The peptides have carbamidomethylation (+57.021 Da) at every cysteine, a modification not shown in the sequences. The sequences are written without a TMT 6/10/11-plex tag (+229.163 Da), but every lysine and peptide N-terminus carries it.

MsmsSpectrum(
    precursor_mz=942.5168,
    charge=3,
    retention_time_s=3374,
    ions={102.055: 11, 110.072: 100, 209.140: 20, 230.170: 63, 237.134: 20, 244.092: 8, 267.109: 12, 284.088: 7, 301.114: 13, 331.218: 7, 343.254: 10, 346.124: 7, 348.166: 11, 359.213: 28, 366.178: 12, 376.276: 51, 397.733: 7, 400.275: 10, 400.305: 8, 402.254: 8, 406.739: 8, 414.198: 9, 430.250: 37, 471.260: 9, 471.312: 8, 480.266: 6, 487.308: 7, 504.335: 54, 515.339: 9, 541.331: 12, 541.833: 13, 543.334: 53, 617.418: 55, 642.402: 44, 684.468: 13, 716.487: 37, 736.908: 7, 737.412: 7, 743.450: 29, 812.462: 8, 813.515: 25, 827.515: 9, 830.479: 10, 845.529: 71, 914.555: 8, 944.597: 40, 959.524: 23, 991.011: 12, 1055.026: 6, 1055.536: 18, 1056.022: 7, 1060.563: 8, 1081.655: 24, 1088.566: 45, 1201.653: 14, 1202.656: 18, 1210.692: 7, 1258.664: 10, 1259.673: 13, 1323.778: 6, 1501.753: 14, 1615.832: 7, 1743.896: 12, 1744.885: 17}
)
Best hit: EAIVTSEELGQDLEHVEVLQK with an M+1 precursor (90%)
Molecular formula: C118[13C]8H208N28[15N]2O42
Matched intensity: 86%
Bonds covered: 19 of 20
Neutral mass: 2824.529 Da (M+1 peak)
Order not shown by the fragments: Q11-D12
Interpreted peaks: 102.055 Imm-E; 110.072 Imm-H; 209.140 int(HV-28); 230.170 whole tag; 237.134 int(HV); 244.092 int(QD); 267.109 int(EH); 301.114 int(GQD); 331.218 a1; 346.124 int(SEE); 348.166 int(EHV-18); 359.213 b1; 366.178 int(EHV); 376.276 y1; 402.254 a2; 414.198 int(LGQD); 430.250 b2; 487.308 y2-17; 504.335 y2; 515.339 a3; 541.331 y7^2; 541.833 y7^2 13C; 543.334 b3; 617.418 y3; 642.402 b4; 716.487 y4; 743.450 b5; 827.515 y5-18; 830.479 b6; 845.529 y5; 944.597 y6; 959.524 b7; 1055.026 b17^2; 1055.536 b17^2 13C; 1081.655 y7; 1088.566 b8; 1201.653 b9; 1202.656 b9 13C; 1210.692 y8; 1258.664 b10; 1259.673 b10 13C; 1323.778 y9; 1501.753 b12; 1743.896 b14; 1744.885 b14 13C

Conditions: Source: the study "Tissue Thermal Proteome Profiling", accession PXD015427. The sample was obtained from Rattus norvegicus. Digestion protease: trypsin. Peptides were fragmented with HCD and the spectra were recorded on Q Exactive.